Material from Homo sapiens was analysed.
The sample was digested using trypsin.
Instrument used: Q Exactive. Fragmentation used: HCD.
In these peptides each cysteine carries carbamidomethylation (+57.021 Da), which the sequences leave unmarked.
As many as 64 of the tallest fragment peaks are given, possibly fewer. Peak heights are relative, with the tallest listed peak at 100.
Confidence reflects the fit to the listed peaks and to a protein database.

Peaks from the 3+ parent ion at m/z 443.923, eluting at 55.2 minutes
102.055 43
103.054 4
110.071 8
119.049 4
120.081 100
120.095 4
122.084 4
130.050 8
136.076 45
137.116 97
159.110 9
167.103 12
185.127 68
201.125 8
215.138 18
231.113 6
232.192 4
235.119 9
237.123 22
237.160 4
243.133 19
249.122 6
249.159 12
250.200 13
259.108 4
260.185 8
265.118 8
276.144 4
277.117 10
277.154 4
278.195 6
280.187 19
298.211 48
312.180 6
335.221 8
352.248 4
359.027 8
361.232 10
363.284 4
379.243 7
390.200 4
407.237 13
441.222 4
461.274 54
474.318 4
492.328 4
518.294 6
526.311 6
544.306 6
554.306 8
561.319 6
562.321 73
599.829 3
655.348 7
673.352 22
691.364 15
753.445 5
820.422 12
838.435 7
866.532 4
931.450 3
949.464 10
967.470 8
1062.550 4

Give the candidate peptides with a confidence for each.
IK[Label:13C(6)15N(2)]LEFETYLR[Label:13C(6)15N(4)]
Conf.: almost certain, 99%

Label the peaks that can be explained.
ion	m/z
y1+	185.13
y2+	298.21
y3+	461.27
y4+	562.32
y5+	691.36
y6+	838.44
y7+	967.47
b2+	250.20
b3+	363.28
b4+	492.33
y4-H2O+	544.31
y5-H2O+	673.35
y6-H2O+	820.42
y7-H2O+	949.46
y8-H2O+	1062.55
y9-H2O++	599.83
b2-H2O+	232.19
b4-H2O+	474.32
LE-CO internal	215.14
TY-CO internal	237.12
LE internal	243.13
EF-CO internal	249.12
YL-CO internal	249.16
EF-H2O internal	259.11
TY internal	265.12
EF internal	277.12
YL internal	277.15
K[Label:13C(6)15N(2)]LE-H2O internal	361.23
K[Label:13C(6)15N(2)]LE internal	379.24
LEF internal	390.20
K[Label:13C(6)15N(2)]LEF internal	526.31
E immonium	102.06
F immonium	120.08
Y immonium	136.08

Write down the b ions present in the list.
b2, b3 and b4.

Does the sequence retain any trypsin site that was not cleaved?
There are none.

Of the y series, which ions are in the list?
y1, y2, y3, y4, y5, y6 and y7.

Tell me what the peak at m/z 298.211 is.
m/z 298.211 is due to y2+, that is, the last 2 residues (LR), charge 1+.